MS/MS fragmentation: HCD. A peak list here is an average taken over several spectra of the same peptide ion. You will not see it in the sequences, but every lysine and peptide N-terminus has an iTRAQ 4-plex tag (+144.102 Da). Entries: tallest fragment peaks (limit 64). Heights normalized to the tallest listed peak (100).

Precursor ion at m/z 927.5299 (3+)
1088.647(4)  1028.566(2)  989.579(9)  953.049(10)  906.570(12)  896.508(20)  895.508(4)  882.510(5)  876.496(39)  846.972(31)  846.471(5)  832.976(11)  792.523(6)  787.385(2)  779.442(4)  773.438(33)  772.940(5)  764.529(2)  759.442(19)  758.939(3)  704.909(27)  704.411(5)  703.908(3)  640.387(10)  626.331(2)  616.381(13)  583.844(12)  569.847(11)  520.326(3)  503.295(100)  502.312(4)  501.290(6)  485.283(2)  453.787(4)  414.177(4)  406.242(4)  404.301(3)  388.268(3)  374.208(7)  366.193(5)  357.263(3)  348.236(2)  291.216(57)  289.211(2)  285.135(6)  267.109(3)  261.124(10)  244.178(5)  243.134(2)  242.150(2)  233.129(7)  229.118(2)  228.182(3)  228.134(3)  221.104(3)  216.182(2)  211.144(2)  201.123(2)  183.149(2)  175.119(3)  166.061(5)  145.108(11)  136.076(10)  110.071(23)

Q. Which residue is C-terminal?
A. Lysine, K.

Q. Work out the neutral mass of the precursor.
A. Multiplying (m/z − 1.00728) by 3 gives a neutral mass of 2779.568 Da.

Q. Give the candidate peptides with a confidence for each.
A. VIYKNPYLEHFVLPYIPDK
Chance of being right: 99%
Lower-ranked matches: none found

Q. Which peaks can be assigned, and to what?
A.
mz,ion
503.295,y3
291.216,y1
876.496,y6
773.438,b10++
846.972,b11++
704.909,b9++
110.071,imm H
896.508,b12++
616.381,y4
906.570,b5
583.844,b7++
145.108,intact tag
261.124,internal-PY
136.076,imm Y
953.049,b13++
640.387,b8++
989.579,y7
233.129,internal-PY-CO
374.208,internal-PYL
792.523,b4
285.135,internal-HF
244.178,b1
846.471,y18+++
406.242,y2
453.787,b5++
414.177,internal-EHF
502.312,b6++
1088.647,y8
779.442,y5
267.109,internal-EH
520.326,b3
357.263,b2
211.144,internal-LP
485.283,y3-H2O
183.149,internal-LP-CO
216.182,a1
243.134,internal-LE
787.385,internal-PYLEHF
764.529,a4